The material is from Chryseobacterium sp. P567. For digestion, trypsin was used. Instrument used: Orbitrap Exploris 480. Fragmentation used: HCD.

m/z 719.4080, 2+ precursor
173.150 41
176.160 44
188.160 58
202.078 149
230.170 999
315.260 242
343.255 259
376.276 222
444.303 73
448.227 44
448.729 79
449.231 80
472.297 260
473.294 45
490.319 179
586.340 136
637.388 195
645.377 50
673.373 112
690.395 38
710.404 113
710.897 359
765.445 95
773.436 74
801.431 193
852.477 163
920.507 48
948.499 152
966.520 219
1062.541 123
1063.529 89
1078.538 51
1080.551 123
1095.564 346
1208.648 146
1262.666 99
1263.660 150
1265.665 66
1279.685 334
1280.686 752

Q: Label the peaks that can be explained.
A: 376.276 -> y1 | 490.319 -> y2 | 637.388 -> y3 | 765.445 -> y4 | 852.477 -> y5 | 966.520 -> y6 | 1095.564 -> y7 | 343.255 -> b1 | 472.297 -> b2 | 586.340 -> b3 | 673.373 -> b4 | 801.431 -> b5 | 948.499 -> b6 | 1062.541 -> b7 | 473.294 -> y2-NH3 | 1078.538 -> y7-NH3 | 315.260 -> a1 | 444.303 -> a2 | 645.377 -> a4 | 773.436 -> a5 | 920.507 -> a6 | 710.404 -> precursor-H2O²⁺ | 710.897 -> precursor-NH3²⁺ | 230.170 -> cleaved tag

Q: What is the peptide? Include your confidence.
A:
  [TMT6plex]-IENSQFNK[TMT6plex]	99%

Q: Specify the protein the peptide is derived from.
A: histidine kinase (EU348_13020, A0A411DNV7, Chryseobacterium indologenes), residues 278 to 285 (not unique: other genes encoding it, 1).

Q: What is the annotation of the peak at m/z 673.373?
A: The ion at m/z 673.373 is b4, corresponding to the first 4 residues (IENS), charge 1+.